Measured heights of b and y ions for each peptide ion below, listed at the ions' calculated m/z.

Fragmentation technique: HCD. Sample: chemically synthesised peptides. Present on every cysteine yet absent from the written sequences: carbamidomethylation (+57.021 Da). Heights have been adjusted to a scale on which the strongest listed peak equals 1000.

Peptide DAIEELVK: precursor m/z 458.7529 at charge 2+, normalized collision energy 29
    801.472/40 (y7)
    730.435/880 (y6)
    617.350/1000 (y5)
    558.241/10 (b5)
    488.308/230 (y4)
    429.198/10 (b4)
    365.721/200 (y6^2)
    359.265/110 (y3)
    300.155/60 (b3)
    246.181/140 (y2)
    187.071/390 (b2)
    147.113/260 (y1)

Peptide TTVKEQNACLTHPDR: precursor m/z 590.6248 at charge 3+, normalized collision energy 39
    1340.601/60 (y11)
    1211.559/70 (y10)
    1083.500/150 (y9)
    1032.478/20 (b9)
    969.457/160 (y8)
    898.420/280 (y7)
    872.447/30 (b8)
    801.410/60 (b7)
    784.386/40 (y13^2)
    738.389/270 (y6)
    734.852/70 (y12^2)
    687.367/60 (b6)
    670.804/30 (y11^2)
    625.305/600 (y5)
    559.309/40 (b5)
    542.254/20 (y9^2)
    524.258/430 (y4)
    485.232/20 (y8^2)
    449.714/30 (y7^2)
    401.209/40 (b7^2)
    387.199/1000 (y3)
    313.156/40 (y5^2)
    290.146/40 (y2)
    262.632/90 (y4^2)
    203.103/280 (b2)
    175.119/460 (y1)

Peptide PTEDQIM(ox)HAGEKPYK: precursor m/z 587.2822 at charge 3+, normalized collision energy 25
    831.893/1000 (y14^2)
    807.367/111 (b14^2)
    792.425/111 (y7)
    781.369/889 (y13^2)
    721.388/222 (y6)
    716.848/222 (y12^2)
    659.335/222 (y11^2)
    520.229/222 (b9^2)
    484.711/111 (b8^2)
    199.108/222 (b2)

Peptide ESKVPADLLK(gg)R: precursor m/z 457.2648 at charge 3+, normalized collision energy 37
    1025.610/10 (y8)
    926.542/120 (y7)
    840.446/10 (b8)
    829.489/120 (y6)
    758.452/370 (y5)
    727.362/80 (b7)
    643.425/380 (y4)
    612.335/20 (b6)
    541.298/10 (b5)
    530.341/1000 (y3)
    513.309/90 (y8^2)
    463.775/50 (y7^2)
    444.245/350 (b4)
    417.257/790 (y2)
    345.177/100 (b3)
    322.216/10 (y4^2)
    265.674/10 (y3^2)
    217.082/20 (b2)
    175.119/390 (y1)

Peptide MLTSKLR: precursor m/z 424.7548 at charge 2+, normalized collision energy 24
    717.462/190 (y6)
    604.378/1000 (y5)
    503.330/200 (y4)
    416.298/50 (y3)
    359.235/210 (y6^2)
    346.180/40 (b3)
    302.692/220 (y5^2)
    288.203/30 (y2)
    245.132/260 (b2)
    175.119/40 (y1)

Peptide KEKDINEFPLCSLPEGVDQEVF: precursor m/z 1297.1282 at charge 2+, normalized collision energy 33
    1574.788/30 (b13)
    1374.672/50 (b11)
    1214.642/150 (b10)
    1165.054/80 (b20^2)
    1132.552/70 (y10)
    1101.557/70 (b9)
    1100.533/60 (b19^2)
    1036.504/70 (b18^2)
    1019.468/970 (y9)
    1004.505/1000 (b8)
    978.990/50 (b17^2)
    929.456/40 (b16^2)
    900.945/20 (b15^2)
    857.436/350 (b7)
    793.373/40 (y7)
    787.898/60 (b13^2)
    736.351/10 (y6)
    731.356/40 (b12^2)
    728.394/160 (b6)
    637.283/30 (y5)
    614.351/250 (b5)
    522.256/90 (y4)
    501.267/110 (b4)
    394.197/30 (y3)
    386.240/150 (b3)
    265.155/90 (y2)
    258.145/80 (b2)
    166.086/140 (y1)